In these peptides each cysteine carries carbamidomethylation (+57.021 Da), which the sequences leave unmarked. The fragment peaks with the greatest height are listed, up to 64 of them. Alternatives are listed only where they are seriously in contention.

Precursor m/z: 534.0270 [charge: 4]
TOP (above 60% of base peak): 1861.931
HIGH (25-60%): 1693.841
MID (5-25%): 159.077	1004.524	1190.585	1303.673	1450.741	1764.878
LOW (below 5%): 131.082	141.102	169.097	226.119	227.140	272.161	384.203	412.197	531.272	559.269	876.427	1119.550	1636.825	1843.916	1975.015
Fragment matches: a2 131.082, internal PA-CO 141.102, b2 159.077, internal PA 169.097, internal PAG 226.119, b3 272.161, internal PAGW 412.197, internal PAGWF 559.269, y9 876.427, y10 1004.524, y11 1119.550, y12 1190.585, y13 1303.673, y14 1450.741, y15 1636.825, y16 1693.841, y17 1764.878, y18-H2O 1843.916, y18 1861.931, y19 1975.015
Best hit: SALPAGWFIADKSGAGERGSR
Confidence in the match: 99%
Monoisotopic mass: 2132.0763 Da; Cleavages seen: 11 of 20; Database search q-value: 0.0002; Protein: Beta-lactamase (blaTEM-1, Q4AE67); Residues: 221-241; Organism: Escherichia coli; Neutral mass: 2132.079 Da; Order not fixed by the main ion series: S1-A2, S13-R21

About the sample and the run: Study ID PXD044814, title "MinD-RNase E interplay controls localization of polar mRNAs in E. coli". The origin of the sample is Escherichia coli. Sample details: strain: chi1488 (minicell-producing); material: minicells (cell poles); extract: anti-GFP pull-down of MS2-GFP-bound RNA, on-bead tryptic digest. Digestion protease: trypsin. Run on Q Exactive Plus. Multiply charged fragments may be listed at their singly charged m/z, since the data were charge-deconvoluted.